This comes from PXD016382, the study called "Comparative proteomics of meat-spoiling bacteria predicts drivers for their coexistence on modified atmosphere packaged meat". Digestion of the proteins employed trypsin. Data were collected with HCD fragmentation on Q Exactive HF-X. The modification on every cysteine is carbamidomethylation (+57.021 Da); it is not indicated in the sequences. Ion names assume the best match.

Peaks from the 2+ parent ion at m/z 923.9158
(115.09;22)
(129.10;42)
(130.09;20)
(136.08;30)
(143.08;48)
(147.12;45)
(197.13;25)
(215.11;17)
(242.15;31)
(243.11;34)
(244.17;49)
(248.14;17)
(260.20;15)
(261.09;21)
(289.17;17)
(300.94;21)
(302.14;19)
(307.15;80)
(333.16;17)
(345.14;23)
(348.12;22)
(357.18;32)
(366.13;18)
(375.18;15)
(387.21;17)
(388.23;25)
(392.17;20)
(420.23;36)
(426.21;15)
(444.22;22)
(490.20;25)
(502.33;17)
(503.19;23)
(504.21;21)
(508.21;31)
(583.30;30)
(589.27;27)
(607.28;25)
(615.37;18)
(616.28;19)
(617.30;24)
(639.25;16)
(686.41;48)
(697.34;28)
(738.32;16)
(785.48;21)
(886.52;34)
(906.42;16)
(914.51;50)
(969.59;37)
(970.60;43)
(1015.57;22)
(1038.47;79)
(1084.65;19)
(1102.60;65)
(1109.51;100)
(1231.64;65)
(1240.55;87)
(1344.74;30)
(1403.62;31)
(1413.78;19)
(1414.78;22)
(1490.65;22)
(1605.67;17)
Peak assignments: [(147.12, "y1"), (307.15, "y2"), (420.23, "y3"), (583.30, "y4"), (697.34, "y5"), (1038.47, "y8"), (1109.51, "y9"), (1240.55, "y10"), (1403.62, "y11"), (1490.65, "y12"), (1605.67, "y13"), (143.08, "b2"), (242.15, "b3"), (357.18, "b4"), (444.22, "b5"), (607.28, "b6"), (738.32, "b7"), (129.10, "y1-18"), (130.09, "y1-17"), (906.42, "y7-17"), (426.21, "b5-18"), (589.27, "b6-18"), (115.09, "a2"), (215.11, "VD internal"), (302.14, "VDS internal"), (348.12, "DSY-18 internal"), (366.13, "DSY internal"), (504.21, "PENY internal"), (617.30, "PENYI internal"), (136.08, "imm Y")]
Putative peptide: AAVDSYMADPENYICK
Posterior probability: 99%
Precursor mass error: +13.9 ppm
Backbone bonds with an ion: 12 of 15
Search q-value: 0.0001
Taxon: Brochothrix thermosphacta
Neutral mass: 1845.817 Da
Residues the ladder does not order: D9-E11